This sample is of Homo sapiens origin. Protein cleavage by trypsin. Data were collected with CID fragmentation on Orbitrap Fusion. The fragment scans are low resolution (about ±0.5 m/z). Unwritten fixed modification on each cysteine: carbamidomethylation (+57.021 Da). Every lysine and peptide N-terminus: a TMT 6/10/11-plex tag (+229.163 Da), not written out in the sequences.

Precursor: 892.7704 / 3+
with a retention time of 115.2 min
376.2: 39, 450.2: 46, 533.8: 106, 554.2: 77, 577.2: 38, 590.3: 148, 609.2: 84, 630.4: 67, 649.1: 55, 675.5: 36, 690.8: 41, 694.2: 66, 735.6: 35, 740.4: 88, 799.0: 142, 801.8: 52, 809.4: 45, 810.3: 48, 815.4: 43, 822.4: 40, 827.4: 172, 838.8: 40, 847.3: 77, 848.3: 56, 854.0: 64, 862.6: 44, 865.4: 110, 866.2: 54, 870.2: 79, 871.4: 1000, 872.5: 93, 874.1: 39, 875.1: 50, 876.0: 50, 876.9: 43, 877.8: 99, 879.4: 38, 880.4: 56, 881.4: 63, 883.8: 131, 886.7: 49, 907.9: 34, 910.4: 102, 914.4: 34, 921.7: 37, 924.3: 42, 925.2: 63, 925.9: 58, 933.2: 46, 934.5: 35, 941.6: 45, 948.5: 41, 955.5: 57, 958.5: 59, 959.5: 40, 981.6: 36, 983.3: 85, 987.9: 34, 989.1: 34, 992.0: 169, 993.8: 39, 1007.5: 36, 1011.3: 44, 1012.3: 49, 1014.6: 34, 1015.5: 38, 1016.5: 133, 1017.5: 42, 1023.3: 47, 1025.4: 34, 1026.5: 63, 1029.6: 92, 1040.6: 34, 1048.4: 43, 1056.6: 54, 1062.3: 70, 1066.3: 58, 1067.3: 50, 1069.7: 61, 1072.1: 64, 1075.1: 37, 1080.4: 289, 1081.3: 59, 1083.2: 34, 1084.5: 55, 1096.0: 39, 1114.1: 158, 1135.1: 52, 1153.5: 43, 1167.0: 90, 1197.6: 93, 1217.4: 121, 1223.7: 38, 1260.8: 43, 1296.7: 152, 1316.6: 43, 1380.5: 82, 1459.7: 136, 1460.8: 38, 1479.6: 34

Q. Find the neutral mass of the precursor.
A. Neutral mass = 3 × (m/z − 1.00728) = 2675.289 Da.

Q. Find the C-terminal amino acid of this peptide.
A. The residue is arginine (R).

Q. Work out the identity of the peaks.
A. y3 +M[+15.9949]QR at 450.2; y5 +ED at 694.2; y7 +TD at 910.4; y8 +I at 1023.3; y9 +G at 1080.4; y10 +H at 1217.4; y10++ at 609.2; y11 +Y at 1380.5; y11++ at 690.8; y12 +V at 1479.6; y14++ +TL at 847.3; y19++ at 1167.0; b3 +NPI at 554.2; b7 at 1084.5; b8 +L at 1197.6; b9 +V at 1296.7; b10 +Y at 1459.7; b11++ +H at 799.0; b12++ +G at 827.4; b13++ +I at 883.8; b14++ +T at 934.5; b15++ +D at 992.0; b17++ +ED at 1114.1; b4 or y12++ at 740.4; y9 M+1 at 1081.3; b10 M+1 at 1460.8

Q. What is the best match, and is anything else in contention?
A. NPIWNETLVYHGITDEDM[+15.9949]QR
Estimated probability: 0.99

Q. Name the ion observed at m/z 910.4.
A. m/z 910.4 is due to y7, that is, the last 7 residues (TDEDMQR), charge 1+.